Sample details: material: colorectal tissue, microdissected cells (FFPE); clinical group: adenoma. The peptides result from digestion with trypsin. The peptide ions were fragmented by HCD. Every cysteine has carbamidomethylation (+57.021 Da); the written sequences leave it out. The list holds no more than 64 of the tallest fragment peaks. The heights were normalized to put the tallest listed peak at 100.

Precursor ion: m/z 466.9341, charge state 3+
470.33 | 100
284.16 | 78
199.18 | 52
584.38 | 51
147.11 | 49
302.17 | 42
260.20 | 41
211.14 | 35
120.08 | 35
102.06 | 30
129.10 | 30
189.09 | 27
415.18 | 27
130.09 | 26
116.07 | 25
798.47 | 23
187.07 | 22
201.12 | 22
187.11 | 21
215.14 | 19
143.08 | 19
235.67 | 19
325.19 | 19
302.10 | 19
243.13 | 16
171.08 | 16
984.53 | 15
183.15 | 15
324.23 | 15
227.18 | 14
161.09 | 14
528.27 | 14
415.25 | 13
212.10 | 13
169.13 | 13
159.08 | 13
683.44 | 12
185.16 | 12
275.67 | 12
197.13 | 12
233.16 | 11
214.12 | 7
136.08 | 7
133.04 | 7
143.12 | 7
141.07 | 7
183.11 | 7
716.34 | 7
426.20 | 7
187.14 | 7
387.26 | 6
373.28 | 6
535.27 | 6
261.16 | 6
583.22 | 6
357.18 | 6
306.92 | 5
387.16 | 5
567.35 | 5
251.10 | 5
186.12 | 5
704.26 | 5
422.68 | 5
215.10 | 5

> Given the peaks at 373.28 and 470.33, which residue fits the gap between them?
The difference is 97.05, which corresponds to proline (P), residue mass 97.05.

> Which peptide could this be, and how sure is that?
STLIGEDVNPLIK [0.99]

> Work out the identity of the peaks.
immonium E 102.06, y1-H2O 129.10, y1-NH3 130.09, y1 147.11, int. GE-CO 159.08, a2 161.09, b2-H2O 171.08, int. PL-CO 183.15, int. VN-CO 186.12, int. GE 187.07, int. DV-CO 187.11, y3++ 187.14, b2 189.09, int. TL-H2O 197.13, int. LI-CO 199.18, int. PL 211.14, int. NP 212.10, int. VN 214.12, int. DV 215.10, int. TL 215.14, int. LI 227.18, y4++ 235.67, y2 260.20, b3-H2O 284.16, int. GED 302.10, b3 302.17, int. PLI 324.23, int. NPL 325.19, y3 373.28, a4 387.26, int. IGED 415.18, b4 415.25, int. DVNP 426.20, y4 470.33, y5-NH3 567.35, y5 584.38, y6 683.44, b7 716.34, y7 798.47, y9 984.53

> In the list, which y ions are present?
y1, y2, y3, y4, y5, y6, y7 and y9.

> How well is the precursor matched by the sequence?
The calculated m/z is 466.9328, so the error is +2.8 ppm.

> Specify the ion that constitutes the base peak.
Assignment for m/z 470.33: y4, i.e. the last 4 residues (PLIK), charge 1+.

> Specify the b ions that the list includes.
b2, b3, b4 and b7.